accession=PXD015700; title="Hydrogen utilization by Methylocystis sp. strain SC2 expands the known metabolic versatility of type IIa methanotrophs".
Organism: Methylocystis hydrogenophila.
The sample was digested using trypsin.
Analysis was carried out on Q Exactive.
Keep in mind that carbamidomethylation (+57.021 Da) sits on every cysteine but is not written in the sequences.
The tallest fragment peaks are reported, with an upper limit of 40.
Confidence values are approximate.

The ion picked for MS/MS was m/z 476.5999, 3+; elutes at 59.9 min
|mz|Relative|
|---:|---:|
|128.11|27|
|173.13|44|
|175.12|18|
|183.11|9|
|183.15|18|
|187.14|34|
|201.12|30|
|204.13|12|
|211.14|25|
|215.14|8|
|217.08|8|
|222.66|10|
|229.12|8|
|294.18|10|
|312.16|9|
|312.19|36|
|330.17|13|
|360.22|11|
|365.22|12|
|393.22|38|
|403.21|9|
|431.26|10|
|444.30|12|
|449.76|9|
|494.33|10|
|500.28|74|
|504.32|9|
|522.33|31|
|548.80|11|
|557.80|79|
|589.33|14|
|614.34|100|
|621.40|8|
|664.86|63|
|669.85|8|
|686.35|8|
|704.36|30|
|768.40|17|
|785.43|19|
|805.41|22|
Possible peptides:
  VTIDTLPEDLRR - 0.99
Formula: C61H106N18O21 | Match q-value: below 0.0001 | Protein match: Hopanoid biosynthesis-associated RND transporter HpnN (EHO51_02100, A0A3G8M3X5) | Protein positions: 642-653 | Observed mass: 1426.778 Da
Peak identities:
ion	m/z
y1	175.12
y3	444.30
y3++	222.66
y6	785.43
y6++	393.22
y7++	449.76
y8++	500.28
y9++	557.80
y10++	614.34
y11++	664.86
b2	201.12
y6-NH3	768.40
y9-H2O++	548.80
b2-H2O	183.11
a2	173.13
internal LP-CO	183.15
internal TI-CO	187.14
internal LP	211.14
internal TI	215.14
internal DT	217.08
internal ID	229.12
internal TLP-H2O	294.18
internal TID-H2O	312.16
internal TLP	312.19
internal TID	330.17